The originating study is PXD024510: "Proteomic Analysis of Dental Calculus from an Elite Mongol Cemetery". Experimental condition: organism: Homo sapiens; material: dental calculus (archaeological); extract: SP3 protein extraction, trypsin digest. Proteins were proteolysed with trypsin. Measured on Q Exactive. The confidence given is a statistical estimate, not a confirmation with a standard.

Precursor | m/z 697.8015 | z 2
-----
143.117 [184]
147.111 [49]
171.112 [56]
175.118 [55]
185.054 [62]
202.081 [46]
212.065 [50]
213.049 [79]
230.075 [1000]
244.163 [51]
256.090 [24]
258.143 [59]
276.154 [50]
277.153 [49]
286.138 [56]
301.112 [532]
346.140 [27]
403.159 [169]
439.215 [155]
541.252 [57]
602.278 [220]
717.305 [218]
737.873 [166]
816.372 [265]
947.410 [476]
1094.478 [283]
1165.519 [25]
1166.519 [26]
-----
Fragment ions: 147.111 [y(1)], 276.154 [y(2)], 439.215 [y(3)], 602.278 [y(4)], 717.305 [y(5)], 816.372 [y(6)], 947.410 [y(7)], 1094.478 [y(8)], 1165.519 [y(9)], 230.075 [b(2)], 301.112 [b(3)], 258.143 [y(2)-H2O], 212.065 [b(2)-H2O], 213.049 [b(2)-NH3], 202.081 [a(2)], 346.140 [int MVD], 1166.519 [y(9) M+1]
Potential peptides:
#1 DNAFMVDYYEK | secure
Modified residues: none | Elemental formula: C63H87N13O21S | Mass error: +1.7 ppm | Intensity explained: 79% | Precursor neutral mass: 1393.588 Da | Order not fixed by the main ion series: D1-N2